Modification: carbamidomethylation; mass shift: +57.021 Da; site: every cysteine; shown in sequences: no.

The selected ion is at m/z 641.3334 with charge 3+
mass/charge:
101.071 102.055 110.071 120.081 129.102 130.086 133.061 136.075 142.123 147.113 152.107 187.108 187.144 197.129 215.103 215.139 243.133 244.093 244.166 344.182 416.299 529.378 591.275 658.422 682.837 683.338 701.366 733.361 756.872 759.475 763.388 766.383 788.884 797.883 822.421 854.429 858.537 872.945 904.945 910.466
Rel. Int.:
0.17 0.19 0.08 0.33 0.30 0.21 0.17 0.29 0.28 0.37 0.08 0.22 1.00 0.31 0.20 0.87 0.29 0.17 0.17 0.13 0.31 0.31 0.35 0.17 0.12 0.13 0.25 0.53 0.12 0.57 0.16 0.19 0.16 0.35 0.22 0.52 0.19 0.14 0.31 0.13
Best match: ITLETDEDM(ox)VTEIRLK, secure, 99%
Precursor mass error: +3.6 ppm
Explained intensity: 72%
Annotated peaks:
Imm-E 102.055
y1-H2O 129.102
y1-NH3 130.086
y1 147.113
a2 187.144
b2-H2O 197.129
b2 215.139
int. LE 243.133
int. TLE 344.182
y3 416.299
y4 529.378
y5 658.422
y11(2+) 682.837
y11(2+) M+1 683.338
y12-CH4SO(2+) 701.366
y12(2+) 733.361
y6 759.475
y13-H2O(2+) 788.884
y13(2+) 797.883
y14-CH4SO(2+) 822.421
y14(2+) 854.429
y7 858.537
y15-CH4SO(2+) 872.945
y15(2+) 904.945

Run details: Organism(s): Homo sapiens. Experimental condition: method: Q Exactive, LC-MS/MS. The proteins underwent trypsin digestion. Fragmentation mode: HCD.